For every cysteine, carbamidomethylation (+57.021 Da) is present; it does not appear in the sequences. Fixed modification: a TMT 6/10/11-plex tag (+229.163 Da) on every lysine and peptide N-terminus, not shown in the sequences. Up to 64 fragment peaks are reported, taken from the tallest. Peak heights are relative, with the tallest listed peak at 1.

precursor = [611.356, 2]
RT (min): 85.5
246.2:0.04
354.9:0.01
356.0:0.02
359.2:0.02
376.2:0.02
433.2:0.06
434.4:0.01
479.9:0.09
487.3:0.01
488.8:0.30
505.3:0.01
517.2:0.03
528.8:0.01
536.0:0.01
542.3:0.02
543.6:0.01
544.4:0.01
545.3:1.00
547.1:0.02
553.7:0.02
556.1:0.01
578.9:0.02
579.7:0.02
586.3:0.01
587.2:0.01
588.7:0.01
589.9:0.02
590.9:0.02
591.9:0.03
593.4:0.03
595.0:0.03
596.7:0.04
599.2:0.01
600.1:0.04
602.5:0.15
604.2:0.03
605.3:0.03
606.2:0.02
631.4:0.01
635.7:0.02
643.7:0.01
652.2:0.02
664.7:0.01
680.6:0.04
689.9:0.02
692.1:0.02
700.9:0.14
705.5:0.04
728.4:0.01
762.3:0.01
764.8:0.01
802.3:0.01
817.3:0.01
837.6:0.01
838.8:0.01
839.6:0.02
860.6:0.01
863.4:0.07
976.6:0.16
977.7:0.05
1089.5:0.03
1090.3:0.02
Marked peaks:
246.2 → y2+ +LN
359.2 → y3+ +L
517.2 → y5+ +GT
542.3 → b3+ +AQL
705.5 → b4+ +Y
863.4 → b6+ +GT
976.6 → b7+ +L
602.5 → p-H2O++
977.7 → b7+ isotope
Hits:
  AQLYGTLLN (99%)
Chemical formula: C53[13C]4H93N12[15N]O16 | Explained intensity: 19% | Backbone bonds with an ion: 4 of 8 | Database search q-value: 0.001 | Precursor neutral mass: 1220.697 Da | Order not fixed by the main ion series: A1-L3, G5-T6, L8-N9

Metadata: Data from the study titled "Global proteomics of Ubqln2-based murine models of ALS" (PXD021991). Organisms in this study: Homo sapiens and Mus musculus. Urea lysis, reduction/alkylation, methanol-chloroform precipitation, LysC/trypsin digestion, TMT10-plex labelling, basic-pH reversed-phase fractionation (12 fractions), nanoLC C18 with SPS-MS3 on an Orbitrap Fusion. Sample conditions: material: hippocampus; tmt channels: Ubqln2 knockout and wild type littermates mixed; method: TMT10-plex SPS-MS3, Orbitrap Fusion; fraction: 1. Protease for the digest: trypsin. Tandem mass spectra were obtained by CID. Low-resolution MS/MS; allow 0.5 m/z on fragment masses.